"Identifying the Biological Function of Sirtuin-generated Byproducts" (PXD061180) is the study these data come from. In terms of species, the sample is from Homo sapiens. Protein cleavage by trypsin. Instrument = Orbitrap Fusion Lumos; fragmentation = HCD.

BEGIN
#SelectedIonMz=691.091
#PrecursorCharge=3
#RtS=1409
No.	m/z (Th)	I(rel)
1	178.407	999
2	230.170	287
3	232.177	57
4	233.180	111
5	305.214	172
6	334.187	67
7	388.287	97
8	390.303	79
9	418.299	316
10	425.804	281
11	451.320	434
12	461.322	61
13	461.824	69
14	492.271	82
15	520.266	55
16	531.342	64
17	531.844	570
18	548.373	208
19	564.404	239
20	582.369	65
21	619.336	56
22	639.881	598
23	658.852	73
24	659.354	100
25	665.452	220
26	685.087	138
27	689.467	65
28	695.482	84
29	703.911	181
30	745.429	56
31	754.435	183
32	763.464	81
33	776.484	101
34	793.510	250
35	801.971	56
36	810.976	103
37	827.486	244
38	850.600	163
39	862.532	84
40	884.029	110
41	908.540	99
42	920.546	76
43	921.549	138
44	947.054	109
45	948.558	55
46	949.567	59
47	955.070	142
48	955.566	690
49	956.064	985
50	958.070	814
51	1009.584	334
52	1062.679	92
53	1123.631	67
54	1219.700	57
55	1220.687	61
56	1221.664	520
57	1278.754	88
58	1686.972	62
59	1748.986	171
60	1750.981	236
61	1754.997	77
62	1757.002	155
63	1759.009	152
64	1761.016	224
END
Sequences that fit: {"[+304.2071]-IK[+304.2071]PDTDQTLK[+304.2071]": "99%"}
Modifications: a TMTpro tag on the N-terminus, a TMTpro tag on K2 and a TMTpro tag on K10
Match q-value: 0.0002
Species: Homo sapiens
Observed mass: 2070.251 Da
Order taken from the database: P3-D4
Annotated peaks:
451.320,y1
564.404,y2
665.452,y3
793.510,y4
908.540,y5
1009.584,y6
1221.664,y8
827.486,y9++
418.299,b1
850.600,b2
425.804,b2++
1062.679,b4
531.844,b4++
582.369,b5++
1278.754,b6
639.881,b6++
703.911,b7++
754.435,b8++
810.976,b9++
776.484,y4-NH3
745.429,b8-H2O++
801.971,b9-H2O++
390.303,a1
685.087,precursor-H2O+++
305.214,tag ion